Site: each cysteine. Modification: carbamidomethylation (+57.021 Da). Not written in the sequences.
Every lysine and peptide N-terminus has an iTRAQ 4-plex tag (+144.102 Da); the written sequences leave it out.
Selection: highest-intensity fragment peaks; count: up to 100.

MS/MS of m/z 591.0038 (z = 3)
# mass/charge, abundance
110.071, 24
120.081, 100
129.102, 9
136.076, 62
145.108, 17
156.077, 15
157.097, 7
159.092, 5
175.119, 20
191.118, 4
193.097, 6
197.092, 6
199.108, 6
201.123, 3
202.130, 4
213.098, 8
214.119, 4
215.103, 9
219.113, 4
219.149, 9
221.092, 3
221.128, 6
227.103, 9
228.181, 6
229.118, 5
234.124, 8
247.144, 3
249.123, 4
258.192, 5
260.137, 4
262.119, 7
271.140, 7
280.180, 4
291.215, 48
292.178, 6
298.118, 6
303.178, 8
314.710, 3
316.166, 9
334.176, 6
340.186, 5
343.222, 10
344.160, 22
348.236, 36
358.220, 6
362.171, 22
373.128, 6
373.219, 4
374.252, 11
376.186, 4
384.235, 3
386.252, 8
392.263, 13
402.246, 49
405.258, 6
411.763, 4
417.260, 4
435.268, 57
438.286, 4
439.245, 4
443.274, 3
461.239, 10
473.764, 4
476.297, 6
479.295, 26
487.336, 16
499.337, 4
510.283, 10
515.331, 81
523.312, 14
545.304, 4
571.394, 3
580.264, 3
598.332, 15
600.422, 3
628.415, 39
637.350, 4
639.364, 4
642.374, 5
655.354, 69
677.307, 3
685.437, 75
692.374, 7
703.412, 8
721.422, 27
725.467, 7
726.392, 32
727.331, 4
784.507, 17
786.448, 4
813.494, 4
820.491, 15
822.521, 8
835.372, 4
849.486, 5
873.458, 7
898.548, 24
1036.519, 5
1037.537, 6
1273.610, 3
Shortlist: {"GTVLIGVNFAGYSGK": "high, 99%"}
Mods: only the fixed ones
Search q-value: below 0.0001
Protein: Nuclear pore membrane glycoprotein 210-like (Nup210l, Q9D2F7)
Position in protein: 859-873
Species: Mus musculus
Observed mass: 1769.990 Da
Annotated peaks:
120.081 → immonium F
129.102 → int GV-CO
136.076 → immonium Y
145.108 → whole tag
157.097 → int GV
191.118 → int FA-CO
193.097 → int GY-CO
201.123 → int TV
202.130 → b1
214.119 → int VN
219.113 → int FA
221.092 → int GY
234.124 → int NF-CO
262.119 → int NF
271.140 → int GVN
291.215 → y1
303.178 → b2
348.236 → y2
374.252 → a3
384.235 → b3-H2O
402.246 → b3
417.260 → y3-H2O
435.268 → y3
487.336 → a4
515.331 → b4
598.332 → y4
600.422 → a5
628.415 → b5
655.354 → y5
685.437 → b6
726.392 → y6
784.507 → b7
873.458 → y7
898.548 → b8

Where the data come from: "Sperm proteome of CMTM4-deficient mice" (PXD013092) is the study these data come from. Organism: Mus musculus. Protease used: trypsin. Note that the instrument was Q Exactive.